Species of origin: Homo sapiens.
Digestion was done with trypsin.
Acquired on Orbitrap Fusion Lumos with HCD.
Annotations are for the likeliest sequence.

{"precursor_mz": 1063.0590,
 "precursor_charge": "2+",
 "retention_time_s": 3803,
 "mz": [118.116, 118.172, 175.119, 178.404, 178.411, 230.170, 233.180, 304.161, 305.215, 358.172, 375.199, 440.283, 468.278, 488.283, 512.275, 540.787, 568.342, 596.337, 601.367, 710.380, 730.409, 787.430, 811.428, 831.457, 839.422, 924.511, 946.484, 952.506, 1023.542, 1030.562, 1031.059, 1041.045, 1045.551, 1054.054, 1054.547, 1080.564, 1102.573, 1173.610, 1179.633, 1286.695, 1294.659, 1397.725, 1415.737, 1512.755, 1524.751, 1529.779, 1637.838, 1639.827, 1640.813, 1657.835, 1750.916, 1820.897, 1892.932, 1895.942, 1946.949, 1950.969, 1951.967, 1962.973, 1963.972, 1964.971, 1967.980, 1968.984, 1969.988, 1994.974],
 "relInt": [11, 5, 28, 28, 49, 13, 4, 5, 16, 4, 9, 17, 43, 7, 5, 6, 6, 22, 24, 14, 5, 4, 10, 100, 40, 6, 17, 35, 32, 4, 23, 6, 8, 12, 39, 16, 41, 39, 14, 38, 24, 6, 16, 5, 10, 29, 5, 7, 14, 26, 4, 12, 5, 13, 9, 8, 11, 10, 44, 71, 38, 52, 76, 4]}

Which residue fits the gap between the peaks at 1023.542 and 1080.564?
The separation is 57.022, consistent with glycine (G) at residue mass 57.021.

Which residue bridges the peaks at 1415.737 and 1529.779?
Taking the difference yields 114.042, in agreement with asparagine (N), residue mass 114.043.

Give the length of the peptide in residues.
A total of 16 residues.

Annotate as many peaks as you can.
175.119 (y1), 304.161 (y2), 305.215 (intact tag), 358.172 (y3-NH3), 375.199 (y3), 440.283 (a1), 468.278 (b1), 488.283 (y4), 568.342 (a2), 596.337 (b2), 601.367 (y5), 710.380 (b3), 730.409 (y6), 811.428 (a4), 831.457 (y7), 839.422 (b4), 924.511 (a5), 946.484 (y8), 952.506 (b5), 1023.542 (b6), 1045.551 (y9), 1054.054 (precursor-H2O++), 1054.547 (precursor-NH3++), 1080.564 (b7), 1102.573 (y10), 1173.610 (y11), 1179.633 (b8), 1286.695 (y12), 1294.659 (b9), 1397.725 (y13-H2O), 1415.737 (y13), 1512.755 (y14-NH3), 1524.751 (b11), 1529.779 (y14), 1637.838 (b12), 1639.827 (y15-H2O), 1640.813 (y15-NH3), 1657.835 (y15), 1750.916 (b13)

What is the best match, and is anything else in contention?
1) [TMTpro]-YQNELAGVDTELLAER	99%

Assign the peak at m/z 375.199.
m/z: 375.199 | Ion: y3 | Description: the last 3 residues (AER), charge 1+